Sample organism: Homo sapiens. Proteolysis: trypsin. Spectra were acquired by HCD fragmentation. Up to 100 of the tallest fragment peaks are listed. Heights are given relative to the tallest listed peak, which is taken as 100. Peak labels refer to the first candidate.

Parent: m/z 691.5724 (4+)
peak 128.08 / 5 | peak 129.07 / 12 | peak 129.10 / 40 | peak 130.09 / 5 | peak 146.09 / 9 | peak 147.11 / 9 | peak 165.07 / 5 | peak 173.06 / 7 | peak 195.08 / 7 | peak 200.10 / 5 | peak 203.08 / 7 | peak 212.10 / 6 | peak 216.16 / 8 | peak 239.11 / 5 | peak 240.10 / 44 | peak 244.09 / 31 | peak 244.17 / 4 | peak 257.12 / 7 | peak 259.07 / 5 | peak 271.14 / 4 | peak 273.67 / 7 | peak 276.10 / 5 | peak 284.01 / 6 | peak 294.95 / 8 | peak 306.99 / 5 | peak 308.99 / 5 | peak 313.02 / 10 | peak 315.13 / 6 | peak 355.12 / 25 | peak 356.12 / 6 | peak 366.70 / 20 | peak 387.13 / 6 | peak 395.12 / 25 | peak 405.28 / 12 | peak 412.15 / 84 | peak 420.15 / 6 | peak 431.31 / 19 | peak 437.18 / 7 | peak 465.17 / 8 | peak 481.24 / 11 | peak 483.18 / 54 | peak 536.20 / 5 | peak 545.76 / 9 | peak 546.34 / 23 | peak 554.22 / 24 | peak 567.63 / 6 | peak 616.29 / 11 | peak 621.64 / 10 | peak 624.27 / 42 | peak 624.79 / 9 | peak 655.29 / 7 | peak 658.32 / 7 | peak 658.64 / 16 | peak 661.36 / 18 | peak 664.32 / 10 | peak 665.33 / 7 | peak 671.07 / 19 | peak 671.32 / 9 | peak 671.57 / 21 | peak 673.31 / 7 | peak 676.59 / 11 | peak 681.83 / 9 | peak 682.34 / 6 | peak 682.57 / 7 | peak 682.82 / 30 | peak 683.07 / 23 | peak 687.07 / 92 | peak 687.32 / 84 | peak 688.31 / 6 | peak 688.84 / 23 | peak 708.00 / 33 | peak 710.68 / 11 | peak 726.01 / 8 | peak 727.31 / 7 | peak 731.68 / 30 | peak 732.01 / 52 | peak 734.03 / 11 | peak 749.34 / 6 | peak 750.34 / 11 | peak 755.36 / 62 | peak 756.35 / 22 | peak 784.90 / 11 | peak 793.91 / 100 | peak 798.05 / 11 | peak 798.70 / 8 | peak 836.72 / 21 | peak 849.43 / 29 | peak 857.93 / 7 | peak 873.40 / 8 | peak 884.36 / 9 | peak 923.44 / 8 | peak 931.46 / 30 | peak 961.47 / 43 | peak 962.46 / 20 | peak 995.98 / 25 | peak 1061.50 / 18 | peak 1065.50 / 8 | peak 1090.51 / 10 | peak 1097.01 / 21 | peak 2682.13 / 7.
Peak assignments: 129.07 (GA internal) | 129.10 (y1-H2O) | 130.09 (y1-NH3) | 147.11 (y1) | 173.06 (DG internal) | 200.10 (GAA internal) | 203.08 (AM internal) | 216.16 (y3^2) | 239.11 (b2-H2O) | 240.10 (b2-NH3) | 244.09 (QD internal) | 257.12 (b2) | 273.67 (y4^2) | 276.10 (M[Oxidation]Q internal) | 315.13 (DGAA internal) | 355.12 (b3-NH3) | 366.70 (y6^2) | 412.15 (b4-NH3) | 431.31 (y3) | 481.24 (y9^2) | 483.18 (b5-NH3) | 545.76 (y10^2) | 546.34 (y4) | 554.22 (b6-NH3) | 616.29 (y12-NH3^2) | 624.27 (b7-H2O) | 624.79 (y12^2) | 661.36 (y5) | 664.32 (y18^3) | 687.07 (parent-H2O^4) | 687.32 (parent-NH3^4) | 688.84 (y13^2) | 708.00 (y19^3) | 731.68 (y20^3) | 732.01 (y20^3 isotope) | 749.34 (b14-H2O^2) | 755.36 (y21^3) | 784.90 (y15-H2O^2) | 793.91 (y15^2) | 798.05 (y23^3) | 849.43 (y16-NH3^2) | 857.93 (y16^2) | 884.36 (b9-H2O) | 931.46 (y17^2) | 961.47 (y9) | 995.98 (y18^2) | 1061.50 (y19^2) | 1090.51 (y10) | 1097.01 (y20^2)
Best hit: QQDGAAAMEM[Oxidation]QPLKSAEGGDADDRKK (prob. 0.99)
Formula: C110H183N35O44S2; Monoisotopic mass: 2762.2600 Da; Mass error: +0.2 ppm; Share of listed intensity explained: 71%; Bonds covered: 18 of 25; Taxon: Homo sapiens